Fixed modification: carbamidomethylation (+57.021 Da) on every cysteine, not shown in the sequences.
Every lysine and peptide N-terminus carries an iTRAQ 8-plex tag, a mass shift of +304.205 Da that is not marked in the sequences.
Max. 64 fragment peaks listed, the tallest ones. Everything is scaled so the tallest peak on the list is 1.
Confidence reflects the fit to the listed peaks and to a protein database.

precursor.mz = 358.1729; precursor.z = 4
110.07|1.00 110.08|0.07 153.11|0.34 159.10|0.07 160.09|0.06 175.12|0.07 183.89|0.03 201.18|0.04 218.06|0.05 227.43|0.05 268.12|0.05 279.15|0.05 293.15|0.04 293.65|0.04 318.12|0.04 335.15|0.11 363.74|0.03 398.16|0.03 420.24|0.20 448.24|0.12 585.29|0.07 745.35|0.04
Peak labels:
  175.12 y1
  335.15 y2
  448.24 y3
  585.29 y4
  293.15 y4++
  420.24 b1
  279.15 b2++
  318.12 y2-NH3
  218.06 internal-GC
  110.07 imm H
Peptide: DHGCAHICR [firm]
Modified residues: only the fixed ones
Elemental formula: C50[13C]7H92N21[15N]O17S2
Monoisotopic mass: 1428.6657 Da
Error: -2.3 ppm
Share of listed intensity explained: 67%
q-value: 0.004
Precursor neutral mass: 1428.662 Da
Residues whose order the peaks leave open: G3-A5

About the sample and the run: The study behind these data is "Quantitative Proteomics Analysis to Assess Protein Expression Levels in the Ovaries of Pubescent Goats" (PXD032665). Taxon: Capra hircus. Experimental condition: strain: Anhui white goat; material: ovary; itraq mix: prepubertal and pubertal ovaries. Protease used: trypsin. Data acquired on Q Exactive HF.